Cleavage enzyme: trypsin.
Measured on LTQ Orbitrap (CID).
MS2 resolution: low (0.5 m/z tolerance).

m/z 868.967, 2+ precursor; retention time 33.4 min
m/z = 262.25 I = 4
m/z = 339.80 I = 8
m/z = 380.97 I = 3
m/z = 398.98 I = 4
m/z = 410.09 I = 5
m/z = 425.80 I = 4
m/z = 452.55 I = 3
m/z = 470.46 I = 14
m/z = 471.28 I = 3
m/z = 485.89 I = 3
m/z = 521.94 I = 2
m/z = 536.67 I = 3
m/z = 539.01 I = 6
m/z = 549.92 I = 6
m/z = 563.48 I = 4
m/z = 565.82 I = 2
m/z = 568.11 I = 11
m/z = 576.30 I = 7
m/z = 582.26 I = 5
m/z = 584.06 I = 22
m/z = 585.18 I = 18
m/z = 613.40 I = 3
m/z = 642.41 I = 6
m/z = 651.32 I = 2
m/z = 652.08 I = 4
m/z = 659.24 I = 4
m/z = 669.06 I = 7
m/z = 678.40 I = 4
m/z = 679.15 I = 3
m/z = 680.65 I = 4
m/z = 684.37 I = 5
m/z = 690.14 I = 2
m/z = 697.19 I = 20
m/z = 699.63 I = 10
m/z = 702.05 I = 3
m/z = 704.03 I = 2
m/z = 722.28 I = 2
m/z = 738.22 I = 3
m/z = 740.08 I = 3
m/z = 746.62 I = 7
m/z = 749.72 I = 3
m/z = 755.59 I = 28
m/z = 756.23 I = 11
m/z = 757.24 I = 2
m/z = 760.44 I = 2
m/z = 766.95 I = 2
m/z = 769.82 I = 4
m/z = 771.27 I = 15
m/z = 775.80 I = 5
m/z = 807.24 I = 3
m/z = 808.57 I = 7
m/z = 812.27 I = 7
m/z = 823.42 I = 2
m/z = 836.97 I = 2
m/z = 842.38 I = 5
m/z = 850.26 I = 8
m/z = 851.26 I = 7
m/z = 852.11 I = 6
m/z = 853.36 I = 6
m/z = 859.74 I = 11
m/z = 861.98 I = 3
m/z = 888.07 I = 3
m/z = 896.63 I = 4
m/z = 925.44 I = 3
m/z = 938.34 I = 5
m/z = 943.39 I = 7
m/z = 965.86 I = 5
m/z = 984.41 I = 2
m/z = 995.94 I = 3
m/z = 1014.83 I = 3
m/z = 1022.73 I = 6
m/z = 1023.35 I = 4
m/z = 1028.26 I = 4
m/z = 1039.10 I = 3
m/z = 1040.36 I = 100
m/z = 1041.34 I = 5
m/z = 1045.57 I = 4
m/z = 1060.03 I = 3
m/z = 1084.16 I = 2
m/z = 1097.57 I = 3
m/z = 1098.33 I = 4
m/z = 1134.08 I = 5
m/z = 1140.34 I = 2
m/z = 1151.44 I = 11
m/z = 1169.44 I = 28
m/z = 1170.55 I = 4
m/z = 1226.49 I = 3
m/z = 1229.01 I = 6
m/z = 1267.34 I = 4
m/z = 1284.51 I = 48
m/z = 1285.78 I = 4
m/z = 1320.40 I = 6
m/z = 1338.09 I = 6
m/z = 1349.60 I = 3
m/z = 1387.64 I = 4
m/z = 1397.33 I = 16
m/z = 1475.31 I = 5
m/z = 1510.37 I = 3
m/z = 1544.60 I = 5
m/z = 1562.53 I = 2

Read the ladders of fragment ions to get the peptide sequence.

Since the precursor at m/z 868.967 has charge 2+, its neutral mass is 1735.919 Da.

y ladder as read from the C-terminus, with water plus a proton (19.018) as the base:
y ion 585.18: +566.16 = residues left unassigned
y ion 684.37: +99.19 = V
y ion 771.27: +86.90 = S
y ion 842.38: +71.11 = A
y ion 943.39: +101.01 = T
y ion 1040.36: +96.97 = P
y ion 1169.44: +129.08 = E
y ion 1284.51: +115.07 = D
Delta (MH+ - last y): 452.42 = residues left unassigned

That gives <452.42>DEPTASV<566.16>; these steps do not settle the rest.

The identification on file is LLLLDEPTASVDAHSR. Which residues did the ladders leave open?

- LLLL: calculated 452.336, observed 452.42
- DAHSR: calculated 566.256, observed 566.16
Its calculated mass is 1735.910 Da, and the precursor gives 1735.919.

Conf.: 0.99
Peak annotations: [(585.18, "y5"), (684.37, "y6"), (771.27, "y7"), (842.38, "y8"), (943.39, "y9"), (1040.36, "y10"), (1169.44, "y11"), (1284.51, "y12"), (699.63, "y13 2+"), (755.59, "y14 2+"), (697.19, "b6"), (568.11, "y5-NH3"), (925.44, "y9-H2O"), (1023.35, "y10-NH3"), (1151.44, "y11-H2O"), (1544.60, "b15-H2O"), (859.74, "precursor-H2O 2+"), (1041.34, "y10 isotope"), (1170.55, "y11 isotope")]